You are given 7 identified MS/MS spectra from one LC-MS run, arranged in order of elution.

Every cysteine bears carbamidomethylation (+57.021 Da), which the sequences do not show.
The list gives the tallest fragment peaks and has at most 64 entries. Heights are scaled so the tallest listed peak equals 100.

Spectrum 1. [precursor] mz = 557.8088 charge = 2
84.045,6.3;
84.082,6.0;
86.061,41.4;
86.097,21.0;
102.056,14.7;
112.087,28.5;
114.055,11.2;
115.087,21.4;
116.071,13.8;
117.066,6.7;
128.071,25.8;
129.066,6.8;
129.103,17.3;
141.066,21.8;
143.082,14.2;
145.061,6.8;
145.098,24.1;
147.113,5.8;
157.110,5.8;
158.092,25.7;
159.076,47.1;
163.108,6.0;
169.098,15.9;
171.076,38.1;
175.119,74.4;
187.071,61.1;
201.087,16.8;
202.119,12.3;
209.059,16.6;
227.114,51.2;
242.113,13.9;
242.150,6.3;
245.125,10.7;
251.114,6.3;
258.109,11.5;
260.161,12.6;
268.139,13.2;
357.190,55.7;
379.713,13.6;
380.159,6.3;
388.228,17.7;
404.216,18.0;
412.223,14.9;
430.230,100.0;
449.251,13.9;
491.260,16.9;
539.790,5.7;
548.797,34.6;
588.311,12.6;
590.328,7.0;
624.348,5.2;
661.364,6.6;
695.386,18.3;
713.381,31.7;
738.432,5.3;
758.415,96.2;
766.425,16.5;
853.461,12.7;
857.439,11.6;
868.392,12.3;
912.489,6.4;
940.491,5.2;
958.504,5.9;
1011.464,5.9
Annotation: 86.061 (a1) | 112.087 (imm(R-NH3)) | 114.055 (b1) | 157.110 (y1-H2O) | 158.092 (y1-NH3) | 175.119 (y1) | 201.087 (b2) | 242.150 (int. AVA) | 245.125 (y2-NH3) | 357.190 (b3) | 379.713 (y8++) | 449.251 (y9-NH3++) | 491.260 (y5) | 548.797 (prec-H2O++) | 590.328 (y6) | 624.348 (b6) | 661.364 (y7) | 695.386 (b7) | 738.432 (a8) | 758.415 (y8) | 766.425 (b8) | 853.461 (b9) | 912.489 (a10) | 940.491 (b10)
Proposed peptides:
- [Acetyl]-ASRPAVAASSR (prob. 0.99)
Formula: C45H79N17O16 | Explained intensity: 41% | Bond coverage: 10 of 10 | Taxon: Felis catus | Order not fixed by the main ion series: none

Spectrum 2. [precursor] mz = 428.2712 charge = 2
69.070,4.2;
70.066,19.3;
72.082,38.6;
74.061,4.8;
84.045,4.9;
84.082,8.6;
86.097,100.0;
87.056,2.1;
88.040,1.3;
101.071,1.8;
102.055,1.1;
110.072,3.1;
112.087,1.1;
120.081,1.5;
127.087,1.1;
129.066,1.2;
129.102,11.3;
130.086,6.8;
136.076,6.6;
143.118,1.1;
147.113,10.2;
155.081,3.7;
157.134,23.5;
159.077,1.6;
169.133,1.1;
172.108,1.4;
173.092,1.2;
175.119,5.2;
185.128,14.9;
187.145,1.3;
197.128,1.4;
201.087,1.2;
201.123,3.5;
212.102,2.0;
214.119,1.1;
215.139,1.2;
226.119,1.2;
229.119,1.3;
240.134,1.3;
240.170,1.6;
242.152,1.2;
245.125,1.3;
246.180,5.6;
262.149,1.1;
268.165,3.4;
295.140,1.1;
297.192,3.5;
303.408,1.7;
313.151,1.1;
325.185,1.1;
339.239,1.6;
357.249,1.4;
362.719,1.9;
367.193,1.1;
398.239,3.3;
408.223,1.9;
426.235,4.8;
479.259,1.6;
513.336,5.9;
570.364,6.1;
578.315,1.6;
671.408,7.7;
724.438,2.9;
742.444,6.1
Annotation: 70.066 (imm(P)) | 72.082 (imm(V)) | 74.061 (imm(T)) | 84.082 (imm(K-NH3)) | 86.097 (imm(L/I)) | 127.087 (int. GP-CO) | 129.102 (y1-H2O) | 130.086 (y1-NH3) | 147.113 (y1) | 155.081 (int. GP) | 157.134 (a2) | 159.077 (int. TG) | 173.092 (int. AT) | 185.128 (b2) | 212.102 (int. GPG) | 246.180 (y2) | 268.165 (b3-H2O) | 313.151 (int. TGPG) | 325.185 (b4-H2O) | 362.719 (y8-H2O++) | 479.259 (b6-H2O) | 513.336 (y5) | 570.364 (y6) | 671.408 (y7) | 724.438 (y8-H2O) | 742.444 (y8)
Proposed peptides:
- IATGPGIVK (prob. 0.99)
Formula: C39H70N10O11 | Explained intensity: 79% | Bond coverage: 6 of 8 | Taxon: Felis catus | Order not fixed by the main ion series: P5-I7

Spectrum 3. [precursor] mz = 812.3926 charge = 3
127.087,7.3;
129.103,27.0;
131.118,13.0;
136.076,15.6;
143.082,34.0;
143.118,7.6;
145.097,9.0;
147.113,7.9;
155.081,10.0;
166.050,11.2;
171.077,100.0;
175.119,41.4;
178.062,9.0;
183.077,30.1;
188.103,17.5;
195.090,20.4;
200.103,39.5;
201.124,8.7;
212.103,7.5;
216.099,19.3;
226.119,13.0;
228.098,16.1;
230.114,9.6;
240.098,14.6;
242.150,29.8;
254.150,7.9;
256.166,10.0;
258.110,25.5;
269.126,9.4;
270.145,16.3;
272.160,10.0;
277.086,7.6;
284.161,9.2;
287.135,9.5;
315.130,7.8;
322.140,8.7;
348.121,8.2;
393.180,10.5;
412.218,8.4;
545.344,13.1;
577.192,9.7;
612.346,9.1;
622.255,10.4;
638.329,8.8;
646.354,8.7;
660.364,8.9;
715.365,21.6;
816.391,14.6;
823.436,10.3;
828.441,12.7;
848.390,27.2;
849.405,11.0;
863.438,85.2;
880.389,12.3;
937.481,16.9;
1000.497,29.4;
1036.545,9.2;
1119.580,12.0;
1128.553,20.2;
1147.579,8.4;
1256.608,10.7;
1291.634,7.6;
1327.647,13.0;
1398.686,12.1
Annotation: 136.076 (imm(Y)) | 175.119 (y1) | 183.077 (b2-NH3) | 200.103 (b2) | 212.103 (int. AAS-H2O) | 230.114 (int. AAS) | 254.150 (int. ASL-H2O) | 256.166 (int. LAA) | 269.126 (b3-H2O) | 272.160 (int. ASL) | 287.135 (b3) | 322.140 (int. ASY) | 393.180 (int. AASY) | 638.329 (y6) | 816.391 (y15-NH3++) | 863.438 (y8) | 1000.497 (y9) | 1128.553 (y10) | 1256.608 (y11) | 1327.647 (y12) | 1398.686 (y13)
Proposed peptides:
- AQSSASLAASYAAQQHPQAAASYR (prob. 0.90)
Formula: C103H159N33O36 | Explained intensity: 38% | Bond coverage: 10 of 23 | Taxon: Felis catus | Order not fixed by the main ion series: A1-Q2, S4-Y11, P17-Q18, A19-Y23

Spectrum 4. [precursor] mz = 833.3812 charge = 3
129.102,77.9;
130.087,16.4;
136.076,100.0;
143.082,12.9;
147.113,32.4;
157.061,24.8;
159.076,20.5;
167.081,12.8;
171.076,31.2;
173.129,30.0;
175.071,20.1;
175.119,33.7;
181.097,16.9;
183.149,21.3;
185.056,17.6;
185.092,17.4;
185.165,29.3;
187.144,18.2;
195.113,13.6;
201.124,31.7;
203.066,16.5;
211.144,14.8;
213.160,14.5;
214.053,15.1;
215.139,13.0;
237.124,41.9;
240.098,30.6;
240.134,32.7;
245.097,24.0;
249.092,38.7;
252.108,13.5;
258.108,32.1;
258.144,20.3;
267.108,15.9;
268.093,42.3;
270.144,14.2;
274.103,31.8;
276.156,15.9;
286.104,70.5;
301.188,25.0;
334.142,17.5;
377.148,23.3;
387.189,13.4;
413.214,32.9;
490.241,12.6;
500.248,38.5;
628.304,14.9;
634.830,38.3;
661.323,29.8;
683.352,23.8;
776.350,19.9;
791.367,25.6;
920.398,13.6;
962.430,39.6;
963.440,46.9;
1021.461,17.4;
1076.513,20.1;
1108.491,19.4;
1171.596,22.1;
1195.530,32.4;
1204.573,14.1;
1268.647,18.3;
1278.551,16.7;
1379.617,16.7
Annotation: 129.102 (y1-H2O) | 130.087 (y1-NH3) | 136.076 (imm(Y)) | 147.113 (y1) | 175.071 (a2) | 185.056 (b2-H2O) | 203.066 (b2) | 258.144 (y2-H2O) | 276.156 (y2) | 286.104 (b3-H2O) | 413.214 (y3) | 500.248 (y4) | 628.304 (y5) | 791.367 (y6) | 1021.461 (y8) | 1108.491 (y9) | 1195.530 (y10)
Proposed peptides:
- DSTYSLSSTLTM[Oxidation]SSTEYQSHEK (prob. 0.99)
Formula: C103H160N26O44S | Explained intensity: 34% | Bond coverage: 10 of 21 | Order not fixed by the main ion series: D1-S2, T3-M12, T15-E16

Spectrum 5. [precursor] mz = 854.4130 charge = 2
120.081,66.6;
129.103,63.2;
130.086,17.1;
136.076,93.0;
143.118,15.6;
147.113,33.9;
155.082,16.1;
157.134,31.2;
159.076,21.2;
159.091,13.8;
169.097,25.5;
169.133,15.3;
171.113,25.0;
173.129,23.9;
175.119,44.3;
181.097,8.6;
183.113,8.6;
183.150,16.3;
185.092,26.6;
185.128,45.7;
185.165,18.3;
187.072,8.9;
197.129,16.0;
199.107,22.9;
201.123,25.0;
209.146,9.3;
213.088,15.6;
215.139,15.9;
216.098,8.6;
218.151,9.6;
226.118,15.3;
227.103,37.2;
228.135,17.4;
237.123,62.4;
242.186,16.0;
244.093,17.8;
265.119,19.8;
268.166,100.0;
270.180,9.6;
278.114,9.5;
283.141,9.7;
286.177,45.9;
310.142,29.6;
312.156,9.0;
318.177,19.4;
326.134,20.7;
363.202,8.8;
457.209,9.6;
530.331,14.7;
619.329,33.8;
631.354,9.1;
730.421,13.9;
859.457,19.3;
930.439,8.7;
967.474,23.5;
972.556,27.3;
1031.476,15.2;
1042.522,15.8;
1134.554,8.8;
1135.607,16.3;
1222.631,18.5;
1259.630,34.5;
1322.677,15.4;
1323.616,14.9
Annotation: 136.076 (imm(Y)) | 159.076 (a2) | 175.119 (y1) | 187.072 (b2) | 631.354 (y6) | 730.421 (y7) | 859.457 (y8) | 972.556 (y9) | 1135.607 (y10) | 1222.631 (y11)
Proposed peptides:
- ADDPSSYLEVVQAASR (prob. 0.99)
Formula: C72H114N20O28 | Explained intensity: 18% | Bond coverage: 8 of 15 | Taxon: Felis catus | Order not fixed by the main ion series: A1-D2, D3-S5, V11-S15

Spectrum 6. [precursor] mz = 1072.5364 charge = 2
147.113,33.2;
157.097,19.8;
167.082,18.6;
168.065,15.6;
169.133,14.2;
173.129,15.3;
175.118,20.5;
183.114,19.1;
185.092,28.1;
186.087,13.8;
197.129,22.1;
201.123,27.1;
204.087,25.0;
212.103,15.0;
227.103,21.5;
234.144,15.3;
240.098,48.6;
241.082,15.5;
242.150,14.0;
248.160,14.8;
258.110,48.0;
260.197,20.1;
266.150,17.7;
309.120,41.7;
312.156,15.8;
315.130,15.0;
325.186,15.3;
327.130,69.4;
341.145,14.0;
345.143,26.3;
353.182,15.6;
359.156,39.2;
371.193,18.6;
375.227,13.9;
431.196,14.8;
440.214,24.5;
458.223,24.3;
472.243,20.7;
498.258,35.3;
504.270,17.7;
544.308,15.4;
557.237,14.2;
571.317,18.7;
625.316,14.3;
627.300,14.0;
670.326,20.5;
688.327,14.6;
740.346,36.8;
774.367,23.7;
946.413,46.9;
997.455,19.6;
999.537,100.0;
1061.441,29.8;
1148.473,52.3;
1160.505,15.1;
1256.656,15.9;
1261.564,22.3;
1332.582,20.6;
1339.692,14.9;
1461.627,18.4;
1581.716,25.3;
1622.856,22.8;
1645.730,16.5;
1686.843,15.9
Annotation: 147.113 (y1) | 240.098 (b2-H2O) | 241.082 (b2-NH3) | 258.110 (b2) | 260.197 (y2) | 327.130 (b3-H2O) | 345.143 (b3) | 375.227 (y3) | 431.196 (int. PSVM[Oxidation]) | 440.214 (b4-H2O) | 458.223 (b4) | 504.270 (y4) | 625.316 (int. PEGVLE) | 999.537 (y9) | 1256.656 (y12) | 1622.856 (y16-CH4SO) | 1686.843 (y16)
Proposed peptides:
- EQSLPSVM[Oxidation]GSIPEGVLEDIK (prob. 0.90)
Formula: C92H154N22O34S | Explained intensity: 34% | Bond coverage: 9 of 19 | Taxon: Felis catus | Order not fixed by the main ion series: E1-Q2, P5-M8, G9-I11, P12-L16

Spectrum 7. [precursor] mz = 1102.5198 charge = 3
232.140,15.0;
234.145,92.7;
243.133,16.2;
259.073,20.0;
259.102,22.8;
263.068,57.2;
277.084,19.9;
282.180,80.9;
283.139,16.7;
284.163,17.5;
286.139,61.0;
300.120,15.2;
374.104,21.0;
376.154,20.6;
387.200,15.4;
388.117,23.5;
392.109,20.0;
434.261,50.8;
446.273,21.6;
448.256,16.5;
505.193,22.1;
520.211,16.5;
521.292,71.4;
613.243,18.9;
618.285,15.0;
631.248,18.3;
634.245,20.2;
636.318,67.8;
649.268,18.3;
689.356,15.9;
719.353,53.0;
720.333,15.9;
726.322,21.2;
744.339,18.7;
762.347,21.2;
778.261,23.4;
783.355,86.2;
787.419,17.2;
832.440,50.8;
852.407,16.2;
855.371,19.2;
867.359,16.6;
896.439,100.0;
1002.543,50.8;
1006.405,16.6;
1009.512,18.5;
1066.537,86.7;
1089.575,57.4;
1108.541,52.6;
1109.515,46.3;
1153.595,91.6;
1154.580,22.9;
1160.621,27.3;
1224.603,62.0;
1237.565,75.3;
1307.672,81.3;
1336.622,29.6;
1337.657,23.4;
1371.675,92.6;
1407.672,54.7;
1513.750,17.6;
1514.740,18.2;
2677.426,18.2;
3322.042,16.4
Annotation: 234.145 (y2) | 243.133 (int. EL) | 259.102 (int. SGN) | 263.068 (int. DM[Oxidation]) | 282.180 (int. PAI) | 283.139 (int. NPA) | 286.139 (b3-H2O) | 374.104 (int. EDM[Oxidation]-H2O) | 376.154 (int. DM[Oxidation]L) | 392.109 (int. EDM[Oxidation]) | 434.261 (y4) | 505.193 (int. LEDM[Oxidation]) | 521.292 (y5) | 631.248 (b6-H2O) | 636.318 (y6) | 649.268 (b6) | 719.353 (y7-CH4SO) | 744.339 (b7-H2O) | 762.347 (b7) | 783.355 (y7) | 832.440 (y8-CH4SO) | 896.439 (y8) | 1002.543 (y10-CH4SO) | 1006.405 (b9) | 1009.512 (y9) | 1066.537 (y10) | 1089.575 (y11-CH4SO) | 1153.595 (y11) | 1160.621 (y12-CH4SO) | 1224.603 (y12) | 1371.675 (y13)
Proposed peptides:
- TTTSEELEDM[Oxidation]LESGNPAIFASGIIM[Oxidation]DSSISK (prob. 0.90)
Formula: C138H225N33O56S2 | Explained intensity: 64% | Bond coverage: 14 of 30 | Taxon: Felis catus | Order not fixed by the main ion series: T1-E6, E8-D9, M10-I18, S28-I29, S30-K31

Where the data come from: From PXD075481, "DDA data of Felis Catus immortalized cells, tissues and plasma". Organism(s): Felis catus. Sample conditions: material: brain tissue; health: healthy. Enzyme: trypsin. Fragmentation was carried out by HCD, with Q Exactive HF as the instrument.